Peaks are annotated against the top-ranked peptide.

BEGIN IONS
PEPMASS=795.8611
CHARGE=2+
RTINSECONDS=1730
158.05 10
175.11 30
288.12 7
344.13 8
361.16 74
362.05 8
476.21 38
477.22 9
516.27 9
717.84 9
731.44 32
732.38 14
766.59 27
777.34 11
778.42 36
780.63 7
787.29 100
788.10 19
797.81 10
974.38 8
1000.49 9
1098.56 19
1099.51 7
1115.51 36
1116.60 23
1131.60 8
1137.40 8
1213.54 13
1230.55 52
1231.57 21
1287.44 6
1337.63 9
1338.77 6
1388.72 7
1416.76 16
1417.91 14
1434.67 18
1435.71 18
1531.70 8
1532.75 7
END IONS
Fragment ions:
| m/z | ion |
|---|---|
| 476.21 | y4 |
| 477.22 | y4 13C |
| 717.84 | y12++ |
| 974.38 | y8 |
| 1000.49 | b8 |
| 1115.51 | b9 |
| 1137.40 | y9 |
| 1213.54 | b10-NH3 |
| 1230.55 | b10 |
| 1434.67 | y12 |
Top hit: RPSLYGYYDDGER (0.99)
Monoisotopic mass: 1589.7110 Da; Precursor neutral mass: 1589.708 Da

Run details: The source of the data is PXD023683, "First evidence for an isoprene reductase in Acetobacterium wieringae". The peptides result from digestion with trypsin. Peptides were fragmented with HCD and the spectra were recorded on Orbitrap Fusion Lumos.